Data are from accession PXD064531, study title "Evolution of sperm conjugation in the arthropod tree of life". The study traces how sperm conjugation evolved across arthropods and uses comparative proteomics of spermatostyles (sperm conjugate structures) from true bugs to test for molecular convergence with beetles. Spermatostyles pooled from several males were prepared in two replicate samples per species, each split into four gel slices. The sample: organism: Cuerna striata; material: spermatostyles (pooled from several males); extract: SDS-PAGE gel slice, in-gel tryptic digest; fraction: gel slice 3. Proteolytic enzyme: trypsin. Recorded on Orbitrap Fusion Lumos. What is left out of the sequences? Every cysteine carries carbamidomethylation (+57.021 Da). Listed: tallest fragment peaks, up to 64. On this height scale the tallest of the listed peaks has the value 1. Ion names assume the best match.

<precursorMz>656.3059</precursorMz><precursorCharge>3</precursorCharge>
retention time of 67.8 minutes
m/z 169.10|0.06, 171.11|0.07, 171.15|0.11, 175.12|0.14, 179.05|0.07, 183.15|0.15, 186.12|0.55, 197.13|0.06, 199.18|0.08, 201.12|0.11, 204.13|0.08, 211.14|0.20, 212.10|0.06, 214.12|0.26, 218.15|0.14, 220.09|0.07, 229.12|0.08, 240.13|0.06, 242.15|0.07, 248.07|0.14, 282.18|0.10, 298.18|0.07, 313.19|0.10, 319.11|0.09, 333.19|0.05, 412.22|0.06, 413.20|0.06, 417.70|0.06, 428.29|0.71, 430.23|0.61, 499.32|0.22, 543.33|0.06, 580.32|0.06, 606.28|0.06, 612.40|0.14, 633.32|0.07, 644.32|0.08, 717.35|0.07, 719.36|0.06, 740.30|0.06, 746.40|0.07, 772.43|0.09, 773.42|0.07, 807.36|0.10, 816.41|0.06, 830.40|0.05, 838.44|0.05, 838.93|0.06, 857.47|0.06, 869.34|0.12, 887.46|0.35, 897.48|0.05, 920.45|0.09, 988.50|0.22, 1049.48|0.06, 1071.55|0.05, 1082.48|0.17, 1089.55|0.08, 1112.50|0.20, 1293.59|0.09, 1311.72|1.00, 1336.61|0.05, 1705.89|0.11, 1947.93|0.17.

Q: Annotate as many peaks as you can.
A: y4+ = 428.29, a2+ = 186.12, y8+ = 887.46, b2+ = 214.12, y9+ = 988.50, y5+ = 499.32, y6+ = 612.40, y2+ = 218.15, y2-NH3+ = 201.12, b3+ = 313.19, int(LAP) = 282.18, int(SCA) = 319.11, y7+ = 772.43, y10+ = 1089.55, y12+ = 1336.61, y10-H2O+ = 1071.55

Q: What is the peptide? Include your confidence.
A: NVVSCASCTTN[Deamidated]CLAPLAK
Certainty: 0.99

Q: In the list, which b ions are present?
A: b2 and b3.